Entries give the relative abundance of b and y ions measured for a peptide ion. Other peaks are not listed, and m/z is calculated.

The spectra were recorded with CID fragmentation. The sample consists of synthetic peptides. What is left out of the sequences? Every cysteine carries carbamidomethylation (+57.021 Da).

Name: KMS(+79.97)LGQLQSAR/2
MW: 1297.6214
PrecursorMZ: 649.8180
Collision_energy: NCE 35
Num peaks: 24
246.16 7 y2
260.14 48 b2
299.13 12 b5^2
333.19 28 y3
427.14 10 b3
461.25 32 y4
483.73 2 b8^2
520.25 2 y9^2
527.24 4 b9^2
540.23 5 b4
562.76 2 b10^2
574.33 50 y5
585.77 20 y10^2
597.25 9 b5
702.39 17 y6
725.31 11 b6
759.41 100 y7
838.39 9 b7
872.49 93 y8
966.45 17 b8
1039.49 36 y9
1053.48 2 b9
1124.52 7 b10
1170.53 14 y10

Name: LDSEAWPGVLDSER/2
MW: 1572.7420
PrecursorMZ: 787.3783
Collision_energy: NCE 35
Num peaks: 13
391.19 2 y3
506.22 3 y4
516.23 4 b5
529.77 1 y9^2
619.30 10 y5
673.32 1 y12^2
702.31 32 b6
775.39 4 y7
872.45 100 y8
955.45 6 b9
1058.53 19 y9
1068.54 2 b10
1129.56 5 y10

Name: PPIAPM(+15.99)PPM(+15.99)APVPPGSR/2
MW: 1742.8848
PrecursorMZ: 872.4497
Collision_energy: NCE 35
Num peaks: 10
379.23 71 b4
513.28 57 y5
561.29 29 y11^2
623.32 29 b6
683.34 57 y13^2
823.92 14 y16^2
1121.58 86 y11
1231.62 43 b12
1365.67 100 y13
1436.70 14 y14

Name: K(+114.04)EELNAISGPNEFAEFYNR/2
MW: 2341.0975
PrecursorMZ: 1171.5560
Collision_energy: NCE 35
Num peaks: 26
372.19 2 b2
452.23 6 y3
501.23 4 b3
599.29 16 y4
614.31 7 b4
728.36 16 b5
799.39 24 b6
912.48 32 b7
946.44 15 y7
999.51 18 b8
1056.53 7 b9
1075.48 5 y8
1153.58 3 b10
1189.53 1 y9
1267.63 2 b11
1286.58 21 y10
1343.60 48 y11
1396.67 6 b12
1430.63 100 y12
1543.72 30 y13
1614.75 18 y14
1728.80 12 y15
1743.82 6 b15
1841.88 5 y16
1890.89 5 b16
1970.92 4 y17

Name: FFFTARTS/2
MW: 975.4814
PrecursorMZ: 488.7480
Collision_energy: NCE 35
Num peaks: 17
207.10 2 y2
268.15 7 y5^2
295.14 44 b2
341.68 3 y6^2
363.20 5 y3
385.70 1 b6^2
415.21 3 y7^2
434.24 12 y4
436.23 8 b7^2
442.21 14 b3
535.28 26 y5
543.26 5 b4
614.30 2 b5
682.35 100 y6
770.40 5 b6
829.42 2 y7
871.45 1 b7

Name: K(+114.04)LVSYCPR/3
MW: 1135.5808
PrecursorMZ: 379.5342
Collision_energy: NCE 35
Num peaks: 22
136.59 12 y2^2
175.12 5 y1
178.62 1 b2^2
216.60 16 y3^2
228.15 28 b3^2
272.17 87 y2
298.14 29 y4^2
341.65 100 y5^2
353.20 26 b5^2
356.23 60 b2
391.19 29 y6^2
432.20 60 y3
433.22 76 b6^2
447.73 2 y7^2
455.30 48 b3
481.74 6 b7^2
542.33 14 b4
595.27 20 y4
682.30 40 y5
705.39 8 b5
781.37 1 y6
865.42 1 b6

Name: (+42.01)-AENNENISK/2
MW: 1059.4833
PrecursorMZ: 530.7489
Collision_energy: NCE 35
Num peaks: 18
234.14 57 y2
243.10 14 b2
295.66 1 y5^2
347.23 15 y3
352.68 3 y6^2
357.14 9 b3
409.70 11 y7^2
461.27 26 y4
471.18 19 b4
474.23 78 y8^2
590.31 29 y5
600.23 21 b5
704.36 21 y6
714.27 12 b6
818.40 33 y7
827.35 100 b7
914.39 19 b8
947.44 3 y8